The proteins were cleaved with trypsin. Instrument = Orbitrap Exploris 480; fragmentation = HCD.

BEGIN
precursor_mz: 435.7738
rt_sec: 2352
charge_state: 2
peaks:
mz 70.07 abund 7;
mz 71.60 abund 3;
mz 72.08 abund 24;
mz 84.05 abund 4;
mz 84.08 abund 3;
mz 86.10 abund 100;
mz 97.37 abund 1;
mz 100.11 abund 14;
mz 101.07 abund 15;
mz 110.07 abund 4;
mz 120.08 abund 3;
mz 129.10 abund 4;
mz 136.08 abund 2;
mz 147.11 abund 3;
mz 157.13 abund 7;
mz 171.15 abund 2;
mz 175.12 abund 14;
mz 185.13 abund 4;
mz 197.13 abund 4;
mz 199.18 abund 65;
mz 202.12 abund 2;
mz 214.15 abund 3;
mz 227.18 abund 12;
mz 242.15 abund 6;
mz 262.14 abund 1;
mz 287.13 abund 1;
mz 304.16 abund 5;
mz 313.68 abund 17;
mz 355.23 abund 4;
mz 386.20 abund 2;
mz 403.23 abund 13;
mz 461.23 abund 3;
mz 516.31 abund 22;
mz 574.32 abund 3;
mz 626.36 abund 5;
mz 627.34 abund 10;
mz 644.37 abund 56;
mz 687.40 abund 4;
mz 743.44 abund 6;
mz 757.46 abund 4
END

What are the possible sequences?
LIQIVER
Chance of being right: 99%

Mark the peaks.
immonium V 72.08, immonium E-18 84.05, immonium L/I 86.10, immonium Q 101.07, y1 175.12, a2 199.18, int IQ-28 214.15, b2 227.18, int IQ 242.15, y2-17 287.13, y2 304.16, y5-18^2+ 313.68, b3 355.23, y3-17 386.20, y3 403.23, y4 516.31, y5-18 626.36, y5-17 627.34, y5 644.37, y6 757.46